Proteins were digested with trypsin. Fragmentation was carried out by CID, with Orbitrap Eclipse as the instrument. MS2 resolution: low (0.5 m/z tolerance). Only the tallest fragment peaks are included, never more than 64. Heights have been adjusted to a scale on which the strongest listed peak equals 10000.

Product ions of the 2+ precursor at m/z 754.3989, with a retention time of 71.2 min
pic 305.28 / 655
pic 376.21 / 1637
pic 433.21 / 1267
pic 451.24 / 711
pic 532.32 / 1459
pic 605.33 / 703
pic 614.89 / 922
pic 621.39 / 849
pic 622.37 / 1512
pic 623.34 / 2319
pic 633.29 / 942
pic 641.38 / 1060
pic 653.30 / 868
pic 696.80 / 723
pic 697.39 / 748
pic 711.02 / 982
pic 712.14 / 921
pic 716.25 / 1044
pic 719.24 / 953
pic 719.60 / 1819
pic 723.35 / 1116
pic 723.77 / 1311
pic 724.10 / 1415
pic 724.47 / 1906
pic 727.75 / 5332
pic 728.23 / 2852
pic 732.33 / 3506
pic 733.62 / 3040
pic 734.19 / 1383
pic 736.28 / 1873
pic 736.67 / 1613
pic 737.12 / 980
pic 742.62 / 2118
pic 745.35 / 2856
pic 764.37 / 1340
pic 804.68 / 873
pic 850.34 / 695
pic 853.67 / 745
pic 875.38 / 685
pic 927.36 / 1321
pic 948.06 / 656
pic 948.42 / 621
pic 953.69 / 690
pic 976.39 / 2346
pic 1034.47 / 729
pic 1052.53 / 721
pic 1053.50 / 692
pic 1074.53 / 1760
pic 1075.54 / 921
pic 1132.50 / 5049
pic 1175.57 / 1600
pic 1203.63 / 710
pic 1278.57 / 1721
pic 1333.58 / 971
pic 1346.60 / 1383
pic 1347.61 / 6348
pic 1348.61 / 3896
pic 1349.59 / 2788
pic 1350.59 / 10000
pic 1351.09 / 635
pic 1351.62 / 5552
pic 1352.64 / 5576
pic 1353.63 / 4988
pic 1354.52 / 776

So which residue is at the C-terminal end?
The residue is arginine (R).

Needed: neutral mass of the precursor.
It is 1506.783 Da, since (m/z − 1.00728) × 2 gives that value.

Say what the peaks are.
- y7, 875.38
- y8 +T, 976.39
- y9 +V, 1075.54
- y10 +G, 1132.50
- b1 +(+304.21)-A, 376.21
- b2 +G, 433.21
- b3 +V, 532.32
- b4 +T, 633.29
- b5 +M, 764.37
- b6 +Y, 927.36
- b7 +F, 1074.53
- b8 +T, 1175.57
- b10 +GT, 1333.58
- a4, 605.33
- p-H2O^2, 745.35

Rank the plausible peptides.
(+304.21)-AGVTMYFTGTR
Certainty: 99%